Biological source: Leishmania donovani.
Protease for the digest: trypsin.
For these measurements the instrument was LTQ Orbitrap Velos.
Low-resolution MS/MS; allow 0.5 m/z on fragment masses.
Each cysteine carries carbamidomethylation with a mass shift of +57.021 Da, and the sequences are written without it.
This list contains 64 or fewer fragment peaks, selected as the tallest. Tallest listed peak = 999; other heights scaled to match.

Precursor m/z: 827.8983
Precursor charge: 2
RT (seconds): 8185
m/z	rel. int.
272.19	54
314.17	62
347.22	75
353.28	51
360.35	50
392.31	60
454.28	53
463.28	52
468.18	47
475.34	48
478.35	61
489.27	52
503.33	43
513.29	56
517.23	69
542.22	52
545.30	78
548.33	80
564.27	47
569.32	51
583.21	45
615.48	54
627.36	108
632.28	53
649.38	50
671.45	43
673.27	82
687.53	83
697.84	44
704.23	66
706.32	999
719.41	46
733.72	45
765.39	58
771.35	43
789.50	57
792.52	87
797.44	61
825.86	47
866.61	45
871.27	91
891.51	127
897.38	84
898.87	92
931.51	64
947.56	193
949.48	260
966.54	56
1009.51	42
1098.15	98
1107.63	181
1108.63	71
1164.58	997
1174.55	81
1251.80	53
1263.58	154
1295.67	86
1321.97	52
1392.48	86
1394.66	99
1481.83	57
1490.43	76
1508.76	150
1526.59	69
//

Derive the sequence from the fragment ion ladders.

A neutral mass of 1653.782 Da follows from the precursor at m/z 827.8983 with charge 2+.

y ions in order from the C-terminus, measured from water plus a proton (19.018):
y? 360.35: +341.33 = an unread stretch
y? 489.27: +128.92 = E
y? 649.38: +160.11 = C(+57.02)
y? 706.32: +56.94 = G
y? 947.56: +241.24 = a gap that could be K/Q + L/I
y? 1107.63: +160.07 = C(+57.02)
y? 1164.58: +56.95 = G
y? 1263.58: +99.00 = V
y? 1394.66: +131.08 = M
From the final y ion to the full peptide (MH+): 260.13 = a gap that could be E + M, or F + L/I, or L/I + M(+15.99), or P + Y

b ladder, read from the N-terminal end, beginning with a proton (1.007):
b? 392.31: +391.30 = an unread stretch
b? 548.33: +156.02 = a gap that could be R, or G + V
b? 765.39: +217.06 = a gap that could be C(+57.02) + G
b? 949.48: +184.09 = a gap that could be A + L/I, or P + S
b? 1295.67: +346.19 = a gap that could be C(+57.02) + W
b? 1508.76: +213.09 = a gap that could be G + R, or N + V
End of the b ladder to MH+ - H2O: 128.02 = K/Q

Given the precursor mass, the b ion at 765.39 and the y ion at 947.56 break bonds that are 57.15 apart: G

Combined: <gap 260.13>MVGCG<gap 184.09>GCE<gap 213.09>(K/Q). These steps give only the mass of each gap.

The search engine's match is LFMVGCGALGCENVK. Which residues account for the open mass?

- LF: calculated 260.152, observed 260.13
- AL: calculated 184.121, observed 184.09
- NV: calculated 213.111, observed 213.09
Calculated mass 1653.768 Da; observed 1653.782 Da.

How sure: very high
Fragment annotation:
y3	360.35
y4	489.27
y5	649.38
y6	706.32
y9	947.56
y10	1107.63
y11	1164.58
y12	1263.58
y13	1394.66
y13++	697.84
y14++	771.35
b3	392.31
b5	548.33
b7	765.39
b9	949.48
b12	1295.67
b14	1508.76
b9-H2O	931.51
b13-NH3	1392.48
a4	463.28
y10 isotope	1108.63